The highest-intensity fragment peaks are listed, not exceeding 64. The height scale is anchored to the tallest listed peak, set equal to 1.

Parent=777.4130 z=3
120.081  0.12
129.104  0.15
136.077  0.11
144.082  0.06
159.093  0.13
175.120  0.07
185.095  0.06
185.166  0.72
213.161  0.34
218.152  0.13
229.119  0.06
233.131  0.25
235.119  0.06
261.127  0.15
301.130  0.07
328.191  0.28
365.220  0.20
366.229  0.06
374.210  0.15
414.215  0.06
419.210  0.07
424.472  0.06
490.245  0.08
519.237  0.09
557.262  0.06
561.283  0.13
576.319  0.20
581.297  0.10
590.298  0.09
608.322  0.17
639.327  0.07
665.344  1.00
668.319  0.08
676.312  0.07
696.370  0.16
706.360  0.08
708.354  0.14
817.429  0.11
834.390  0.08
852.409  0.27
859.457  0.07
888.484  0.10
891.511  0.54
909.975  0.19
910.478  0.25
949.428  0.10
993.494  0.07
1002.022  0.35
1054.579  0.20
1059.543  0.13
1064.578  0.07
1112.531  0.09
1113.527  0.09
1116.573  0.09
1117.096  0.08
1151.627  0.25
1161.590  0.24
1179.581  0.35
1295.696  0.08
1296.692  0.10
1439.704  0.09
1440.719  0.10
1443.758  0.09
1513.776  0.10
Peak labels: 218.152 = y2 +AK, 365.220 = y3 +F, 608.322 = y5 +GW, 665.344 = y6 +G, 891.511 = y8 +LI, 1054.579 = y9 +Y, 1151.627 = y10 +P, 576.319 = y10++, 1295.696 = y12 +GS, 1513.776 = y14 +AF, 909.975 = y17++ +PHA, 1002.022 = y19++ +PS, 1059.543 = y20++ +D, 213.161 = b2 +VL, 328.191 = b3 +D, 817.429 = b8, 1179.581 = b12, 590.298 = b12++, 1439.704 = b14 +PY, 129.104 = y1-H2O, 993.494 = y19-NH3++, 1161.590 = b12-H2O, 581.297 = b12-H2O++, 185.166 = a2, 185.095 = internal PS, 229.119 = internal LD, 233.131 = internal PY-CO, 235.119 = internal PH, 261.127 = internal PY, 301.130 = internal GGW, 374.210 = internal PYL, 414.215 = internal IGGW, 490.245 = internal PSPHA, 561.283 = internal PSPHAA, 120.081 = immonium F, 136.077 = immonium Y, 159.093 = immonium W, 910.478 = y17++ iso1, 1296.692 = y12 iso1, 1440.719 = b14 iso1
Proposed peptide: VLDPSPHAAFGSPYLIGGWFAK - 99%
Mods: none
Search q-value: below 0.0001
Precursor neutral mass: 2329.217 Da
Order taken from the database: V1-L2, P4-S5, P6-A8, A9-F10, G11-S12, G18-W19, A21-K22

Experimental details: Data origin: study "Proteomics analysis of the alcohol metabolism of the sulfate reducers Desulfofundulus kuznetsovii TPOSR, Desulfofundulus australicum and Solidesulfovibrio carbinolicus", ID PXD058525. The sample: material: cells; genotype: wild type; treatment: electron donor: ethanol; dose: 20 mM; medium: sulfate basal medium with cobalt and vitamin B12; time: mid-exponential phase. Proteins were subjected to digestion with trypsin. Instrument and fragmentation method: Orbitrap Exploris 480, HCD.